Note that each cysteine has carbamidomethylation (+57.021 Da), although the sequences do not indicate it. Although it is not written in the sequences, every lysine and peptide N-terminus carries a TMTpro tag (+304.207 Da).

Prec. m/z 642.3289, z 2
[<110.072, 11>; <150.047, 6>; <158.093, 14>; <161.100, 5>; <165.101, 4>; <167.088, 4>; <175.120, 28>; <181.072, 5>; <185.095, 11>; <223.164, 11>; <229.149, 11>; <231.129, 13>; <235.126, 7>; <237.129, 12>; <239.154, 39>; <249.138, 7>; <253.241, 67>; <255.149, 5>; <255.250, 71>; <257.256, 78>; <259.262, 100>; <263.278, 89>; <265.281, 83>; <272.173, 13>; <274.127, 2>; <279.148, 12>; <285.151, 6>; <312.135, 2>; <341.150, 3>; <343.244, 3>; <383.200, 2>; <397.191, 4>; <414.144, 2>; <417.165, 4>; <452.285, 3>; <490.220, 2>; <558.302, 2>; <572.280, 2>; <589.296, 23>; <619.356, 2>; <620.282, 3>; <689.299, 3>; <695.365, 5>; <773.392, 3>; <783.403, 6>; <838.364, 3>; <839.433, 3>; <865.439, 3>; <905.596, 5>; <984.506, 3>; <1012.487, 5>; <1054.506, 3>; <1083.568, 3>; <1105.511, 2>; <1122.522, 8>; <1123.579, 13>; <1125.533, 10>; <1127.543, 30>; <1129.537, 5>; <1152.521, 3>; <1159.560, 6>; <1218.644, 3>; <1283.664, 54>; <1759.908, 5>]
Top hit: FQDSTEPR
Certainty: possible
Precursor neutral mass: 1282.643 Da
Peak identities: {"175.12": "y1+", "272.17": "y2+", "589.30": "y5+", "452.29": "b1+", "695.37": "b3+", "1012.49": "b6+", "158.09": "y1-NH3+", "255.15": "y2-NH3+", "865.44": "b5-H2O+", "984.51": "a6+", "1283.66": "p+"}

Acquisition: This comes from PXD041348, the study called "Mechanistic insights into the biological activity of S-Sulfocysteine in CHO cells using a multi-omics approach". The sample was obtained from Cricetulus griseus. Recorded for this sample: run type: fraction series; strain: CHO-K1 GS; material: cells; extract: tryptic peptides, high pH reversed-phase fraction; fraction: fraction 1. Enzymatic digestion was performed using trypsin. The peptides were measured on timsTOF Pro.